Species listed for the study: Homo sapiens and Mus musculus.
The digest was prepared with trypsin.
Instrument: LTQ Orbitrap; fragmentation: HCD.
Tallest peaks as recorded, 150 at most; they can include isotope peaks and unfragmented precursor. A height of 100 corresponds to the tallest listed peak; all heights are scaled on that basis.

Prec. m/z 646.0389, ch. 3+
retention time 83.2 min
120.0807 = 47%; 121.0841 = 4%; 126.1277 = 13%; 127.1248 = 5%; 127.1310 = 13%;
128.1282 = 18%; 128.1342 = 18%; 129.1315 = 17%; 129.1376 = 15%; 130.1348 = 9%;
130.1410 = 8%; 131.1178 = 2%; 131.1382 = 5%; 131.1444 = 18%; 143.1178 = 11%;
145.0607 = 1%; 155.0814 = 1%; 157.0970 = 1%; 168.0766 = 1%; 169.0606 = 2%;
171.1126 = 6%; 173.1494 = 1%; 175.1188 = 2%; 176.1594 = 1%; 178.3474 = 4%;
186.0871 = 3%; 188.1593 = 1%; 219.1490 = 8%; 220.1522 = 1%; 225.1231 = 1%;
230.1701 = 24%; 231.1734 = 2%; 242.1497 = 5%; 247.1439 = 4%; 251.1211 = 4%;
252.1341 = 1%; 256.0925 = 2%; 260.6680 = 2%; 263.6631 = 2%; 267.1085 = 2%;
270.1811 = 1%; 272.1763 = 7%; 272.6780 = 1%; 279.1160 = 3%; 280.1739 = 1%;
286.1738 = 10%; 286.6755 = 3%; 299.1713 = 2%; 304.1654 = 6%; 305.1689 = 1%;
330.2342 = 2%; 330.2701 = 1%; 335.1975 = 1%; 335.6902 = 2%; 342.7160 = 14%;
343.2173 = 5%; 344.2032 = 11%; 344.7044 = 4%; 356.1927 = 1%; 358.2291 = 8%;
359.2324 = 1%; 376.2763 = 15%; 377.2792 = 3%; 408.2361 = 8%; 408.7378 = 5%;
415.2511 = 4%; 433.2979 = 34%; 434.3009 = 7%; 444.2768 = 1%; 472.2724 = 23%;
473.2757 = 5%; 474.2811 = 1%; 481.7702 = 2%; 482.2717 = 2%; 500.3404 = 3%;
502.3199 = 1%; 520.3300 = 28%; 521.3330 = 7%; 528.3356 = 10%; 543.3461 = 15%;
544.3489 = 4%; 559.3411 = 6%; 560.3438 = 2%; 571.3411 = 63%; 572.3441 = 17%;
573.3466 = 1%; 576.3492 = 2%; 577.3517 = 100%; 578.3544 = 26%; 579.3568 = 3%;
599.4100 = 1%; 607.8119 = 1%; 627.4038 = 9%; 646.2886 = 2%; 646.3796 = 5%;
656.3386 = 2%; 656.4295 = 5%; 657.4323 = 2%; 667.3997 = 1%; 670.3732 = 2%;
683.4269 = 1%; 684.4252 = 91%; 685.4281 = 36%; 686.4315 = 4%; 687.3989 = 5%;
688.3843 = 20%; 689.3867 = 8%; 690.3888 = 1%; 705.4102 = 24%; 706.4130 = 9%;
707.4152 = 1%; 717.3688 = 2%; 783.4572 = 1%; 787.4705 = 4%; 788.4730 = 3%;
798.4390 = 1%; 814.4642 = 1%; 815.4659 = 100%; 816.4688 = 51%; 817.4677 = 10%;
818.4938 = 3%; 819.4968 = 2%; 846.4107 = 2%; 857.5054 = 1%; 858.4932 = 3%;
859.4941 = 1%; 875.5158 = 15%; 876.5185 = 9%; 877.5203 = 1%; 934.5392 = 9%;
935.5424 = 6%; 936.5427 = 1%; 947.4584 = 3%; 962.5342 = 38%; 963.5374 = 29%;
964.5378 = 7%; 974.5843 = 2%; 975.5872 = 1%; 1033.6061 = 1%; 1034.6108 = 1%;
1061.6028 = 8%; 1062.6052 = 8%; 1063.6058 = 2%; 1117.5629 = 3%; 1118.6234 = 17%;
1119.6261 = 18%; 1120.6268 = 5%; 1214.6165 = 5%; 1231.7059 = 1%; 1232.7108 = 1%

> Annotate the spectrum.
Imm-F = 120.0807, Imm-F isotope = 121.0841, reporter = 126.1277, reporter = 127.1248, reporter = 127.1310, reporter = 128.1282, reporter = 128.1342, reporter = 129.1315, reporter = 129.1376, reporter = 130.1348, reporter = 130.1410, reporter = 131.1382, reporter = 131.1444, int GL-CO = 143.1178, int GS = 145.0607, int VG = 157.0970, int GL = 171.1126, int QG = 186.0871, int FV-CO = 219.1490, int FV-CO isotope = 220.1522, intact tag = 230.1701, intact tag isotope = 231.1734, int LQ = 242.1497, int FV = 247.1439, int MF-CO = 251.1211, y3^2+ = 260.6680, int VGL = 270.1811, int MF = 279.1160, y4-H2O^2+ = 280.1739, int GLQ = 299.1713, int FVG = 304.1654, int FVG isotope = 305.1689, a1 = 330.2342, y5-H2O^2+ = 344.2032, y5-H2O^2+ isotope = 344.7044, int GLQG = 356.1927, b1 = 358.2291, b1 isotope = 359.2324, y1 = 376.2763, y1 isotope = 377.2792, y2 = 433.2979, y2 isotope = 434.3009, a2 = 444.2768, b2 = 472.2724, b2 isotope = 473.2757, b2 2nd isotope = 474.2811, y3-H2O = 502.3199, y3 = 520.3300, y3 isotope = 521.3330, a3 = 543.3461, a3 isotope = 544.3489, y4-H2O = 559.3411, y4-H2O isotope = 560.3438, b3 = 571.3411, b3 isotope = 572.3441, b3 2nd isotope = 573.3466, y4 = 577.3517, y4 isotope = 578.3544, y4 2nd isotope = 579.3568, a4 = 656.4295, a4 isotope = 657.4323, b4-NH3 = 667.3997, b4 = 684.4252, b4 isotope = 685.4281, b4 2nd isotope = 686.4315, y5-H2O = 687.3989, y5-NH3 = 688.3843, y5-NH3 isotope = 689.3867, y5-NH3 2nd isotope = 690.3888, y5 = 705.4102, y5 isotope = 706.4130, y5 2nd isotope = 707.4152, a5 = 787.4705, a5 isotope = 788.4730, b5-NH3 = 798.4390, b5 = 815.4659, b5 isotope = 816.4688, b5 2nd isotope = 817.4677, y6 = 818.4938, y6 isotope = 819.4968, y7-H2O = 857.5054, y7-NH3 = 858.4932, y7-NH3 isotope = 859.4941, y7 = 875.5158, y7 isotope = 876.5185, y7 2nd isotope = 877.5203, a6 = 934.5392, a6 isotope = 935.5424, a6 2nd isotope = 936.5427, b6 = 962.5342, b6 isotope = 963.5374, b6 2nd isotope = 964.5378, y8 = 974.5843, y8 isotope = 975.5872, a7 = 1033.6061, a7 isotope = 1034.6108, b7 = 1061.6028, b7 isotope = 1062.6052, b7 2nd isotope = 1063.6058, b8 = 1118.6234, b8 isotope = 1119.6261, b8 2nd isotope = 1120.6268, b9 = 1231.7059, b9 isotope = 1232.7108

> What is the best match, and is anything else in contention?
[+229.1629]-QNVIMFVGLQGSGK[+229.1629]
Confidence: 99%

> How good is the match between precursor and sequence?
We calculate m/z 646.0412, so the error is -3.5 ppm.

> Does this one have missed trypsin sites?
No missed cleavages.

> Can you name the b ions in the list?
b1, b2, b3, b4, b5, b6, b7, b8 and b9.